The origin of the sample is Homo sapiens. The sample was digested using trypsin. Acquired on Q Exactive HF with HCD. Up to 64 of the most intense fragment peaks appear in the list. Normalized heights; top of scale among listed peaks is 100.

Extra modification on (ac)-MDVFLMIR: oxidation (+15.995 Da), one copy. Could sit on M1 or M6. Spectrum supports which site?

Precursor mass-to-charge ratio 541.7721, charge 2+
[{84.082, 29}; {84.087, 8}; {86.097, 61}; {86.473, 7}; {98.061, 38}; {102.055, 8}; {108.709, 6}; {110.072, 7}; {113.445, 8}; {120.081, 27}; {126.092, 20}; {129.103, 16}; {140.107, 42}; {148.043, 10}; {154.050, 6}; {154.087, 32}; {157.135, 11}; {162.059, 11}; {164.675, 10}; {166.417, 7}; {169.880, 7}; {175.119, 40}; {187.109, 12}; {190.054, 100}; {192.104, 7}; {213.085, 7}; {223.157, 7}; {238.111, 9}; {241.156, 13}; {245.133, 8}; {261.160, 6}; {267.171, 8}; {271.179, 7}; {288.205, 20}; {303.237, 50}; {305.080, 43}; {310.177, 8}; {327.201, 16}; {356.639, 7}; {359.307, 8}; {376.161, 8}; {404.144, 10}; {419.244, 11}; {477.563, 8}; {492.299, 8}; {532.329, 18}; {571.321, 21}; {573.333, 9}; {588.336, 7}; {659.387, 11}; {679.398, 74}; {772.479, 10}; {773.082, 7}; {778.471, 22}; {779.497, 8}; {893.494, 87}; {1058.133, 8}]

The modification is placed on M1, which gives (ac)-M(ox)DVFLMIR. Putting the modification on M1 matches b1+ at 190.054, y5+ at 679.398 and y7+ at 893.494; putting it on M6 does not.

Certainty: 99%
Peak identities: 190.054 [b1+] | 893.494 [y7+] | 679.398 [y5+] | 86.097 [immonium L/I] | 305.080 [b2+] | 175.119 [y1+] | 120.081 [immonium F] | 778.471 [y6+] | 288.205 [y2+] | 532.329 [y4+] | 162.059 [a1+] | 419.244 [y3+] | 245.133 [internal LM] | 271.179 [y2-NH3+] | 261.160 [internal FL]